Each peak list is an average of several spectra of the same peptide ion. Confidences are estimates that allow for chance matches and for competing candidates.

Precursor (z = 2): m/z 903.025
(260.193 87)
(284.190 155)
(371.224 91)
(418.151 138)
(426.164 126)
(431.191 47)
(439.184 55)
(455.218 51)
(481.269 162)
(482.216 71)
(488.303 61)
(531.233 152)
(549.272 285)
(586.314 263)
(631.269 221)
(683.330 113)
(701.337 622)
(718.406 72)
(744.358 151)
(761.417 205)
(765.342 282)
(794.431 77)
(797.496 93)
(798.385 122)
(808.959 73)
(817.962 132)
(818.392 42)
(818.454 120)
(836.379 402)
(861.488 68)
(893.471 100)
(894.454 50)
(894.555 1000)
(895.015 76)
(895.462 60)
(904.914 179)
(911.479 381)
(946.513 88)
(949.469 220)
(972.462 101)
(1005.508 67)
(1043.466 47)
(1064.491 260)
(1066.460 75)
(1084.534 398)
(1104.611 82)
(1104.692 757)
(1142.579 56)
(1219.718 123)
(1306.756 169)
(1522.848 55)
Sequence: AVISQSDPIPPLVEVIK
Assignment confidence: 0.99
Other contenders: none close
Chemical formula: C83H141N19O25
Backbone bonds with an ion: 11 of 16
Marked peaks:
894.555	y8
1104.692	y10
701.337	b7
911.479	b9
586.314	b6
761.417	y14 2+
1306.756	y12
481.269	b5-H2O
284.190	b3
418.151	SQSD internal
817.962	y15 2+
1219.718	y11
798.385	b8
818.454	y15 2+ iso1
683.330	b7-H2O
893.471	b9-H2O
797.496	y7
371.224	b4
260.193	y2
808.959	y15-H2O 2+
488.303	y4
894.454	b9-NH3

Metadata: The sample was sourced from Zea mays. Fragmented using CID.